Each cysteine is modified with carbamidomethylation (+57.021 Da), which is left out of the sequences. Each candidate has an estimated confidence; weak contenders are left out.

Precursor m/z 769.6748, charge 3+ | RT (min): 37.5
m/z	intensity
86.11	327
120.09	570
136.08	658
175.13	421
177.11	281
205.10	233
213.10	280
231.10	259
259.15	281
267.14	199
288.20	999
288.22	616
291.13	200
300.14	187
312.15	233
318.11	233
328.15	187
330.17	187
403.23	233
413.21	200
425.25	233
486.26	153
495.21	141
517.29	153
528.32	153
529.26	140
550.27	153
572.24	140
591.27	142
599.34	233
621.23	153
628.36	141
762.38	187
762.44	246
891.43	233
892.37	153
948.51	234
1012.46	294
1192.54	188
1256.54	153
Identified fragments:
ion	m/z
y2 +IR	288.20
y3 +D	403.23
y4 +M(+15.99)	550.27
y8	1012.46
y10 +ED	1256.54
b2 +GF	205.10
y5-CH4SO	599.34
y10-CH4SO	1192.54
Suggested sequence: GFMADVTESLEDGEYLM(+15.99)DIR
Posterior probability: 90%
Molecular formula: C98H151N23O37S2; Calculated mass: 2306.0083 Da; Precursor mass error: -2.5 ppm; Matched intensity: 24%; Bond coverage: 6 of 19

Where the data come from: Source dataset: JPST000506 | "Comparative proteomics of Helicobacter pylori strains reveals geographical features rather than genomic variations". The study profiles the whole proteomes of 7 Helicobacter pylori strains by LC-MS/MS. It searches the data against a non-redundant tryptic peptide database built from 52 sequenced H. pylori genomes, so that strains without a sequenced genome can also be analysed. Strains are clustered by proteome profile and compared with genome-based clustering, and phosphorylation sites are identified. The sample: organism: Helicobacter pylori. Digest: trypsin.